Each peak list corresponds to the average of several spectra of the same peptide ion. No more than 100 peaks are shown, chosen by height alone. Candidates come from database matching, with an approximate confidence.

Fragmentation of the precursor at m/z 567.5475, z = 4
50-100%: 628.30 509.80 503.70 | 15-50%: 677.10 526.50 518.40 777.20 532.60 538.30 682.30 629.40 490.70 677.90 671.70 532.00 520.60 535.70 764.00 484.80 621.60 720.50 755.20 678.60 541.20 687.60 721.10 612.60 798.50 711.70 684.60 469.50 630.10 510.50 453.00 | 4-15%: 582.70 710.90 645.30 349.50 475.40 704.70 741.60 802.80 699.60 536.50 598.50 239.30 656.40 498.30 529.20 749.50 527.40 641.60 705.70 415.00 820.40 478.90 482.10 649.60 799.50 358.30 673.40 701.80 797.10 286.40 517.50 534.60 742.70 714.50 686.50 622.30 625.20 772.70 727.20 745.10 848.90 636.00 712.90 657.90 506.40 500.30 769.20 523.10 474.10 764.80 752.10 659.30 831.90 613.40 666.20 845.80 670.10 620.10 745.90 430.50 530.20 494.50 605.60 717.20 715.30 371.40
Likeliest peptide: HTPLEHLYLHNNGLGPQAGAK
Conf.: very strong, 99%
Calculated mass: 2266.1607 Da
Fragment ions:
371.40  y8++
490.70  b12+++
509.80  b13+++
518.40  y15+++
621.60  b10++
628.30  y7
629.40  y7 isotope
677.10  y19+++
720.50  y14++
764.00  b13++
777.20  y15++
798.50  y9
799.50  y9 isotope
820.40  b14++
848.90  b15++

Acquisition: The sample originates from Schizosaccharomyces pombe. Fragmentation used: CID. Fragment tolerance: 0.5 m/z.